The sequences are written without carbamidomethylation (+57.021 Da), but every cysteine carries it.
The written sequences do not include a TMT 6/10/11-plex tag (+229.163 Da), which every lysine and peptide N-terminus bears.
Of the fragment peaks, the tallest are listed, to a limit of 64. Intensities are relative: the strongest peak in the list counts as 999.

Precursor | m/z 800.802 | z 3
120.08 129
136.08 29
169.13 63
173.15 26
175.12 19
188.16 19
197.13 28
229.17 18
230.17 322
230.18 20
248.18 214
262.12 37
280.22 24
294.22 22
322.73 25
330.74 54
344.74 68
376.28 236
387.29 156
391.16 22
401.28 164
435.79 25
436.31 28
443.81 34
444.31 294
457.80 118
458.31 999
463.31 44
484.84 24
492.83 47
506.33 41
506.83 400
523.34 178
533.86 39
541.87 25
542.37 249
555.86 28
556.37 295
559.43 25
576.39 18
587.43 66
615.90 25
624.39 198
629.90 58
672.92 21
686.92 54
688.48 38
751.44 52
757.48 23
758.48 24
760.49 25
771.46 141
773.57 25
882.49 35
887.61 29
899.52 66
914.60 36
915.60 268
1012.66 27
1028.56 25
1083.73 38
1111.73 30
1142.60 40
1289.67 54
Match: KTLNPVFNEQFTFK (firm)
Formula: C105[13C]12H181N22[15N]3O28 | Calculated monoisotopic mass: 2399.3822 Da | Intensity explained: 71% | Bond coverage: 13 of 13 | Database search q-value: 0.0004 | Neutral mass: 2399.384 Da | Order taken from the database: none
Annotation: 120.08 [imm F]; 169.13 [int(PV-CO)]; 197.13 [int(PV)]; 230.17 [tag ion]; 262.12 [int(FN)]; 294.22 [b1++]; 344.74 [b2++]; 376.28 [y1]; 391.16 [int(FNE)]; 401.28 [b3++]; 458.31 [b4++]; 506.83 [b5++]; 523.34 [y2]; 556.37 [b6++]; 559.43 [a1]; 587.43 [b1]; 624.39 [y3]; 629.90 [b7++]; 686.92 [b8++]; 688.48 [b2]; 751.44 [b9++]; 771.46 [y4]; 773.57 [a3]; 882.49 [y5-NH3]; 887.61 [a4]; 899.52 [y5]; 915.60 [b4]; 1012.66 [b5]; 1028.56 [y6]; 1083.73 [a6]; 1111.73 [b6]; 1142.60 [y7]; 1289.67 [y8]

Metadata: The sample was obtained from Rattus norvegicus. Experimental condition: material: whole brain. Proteolytic enzyme: trypsin. Acquisition details: instrument Orbitrap Fusion, fragmentation HCD.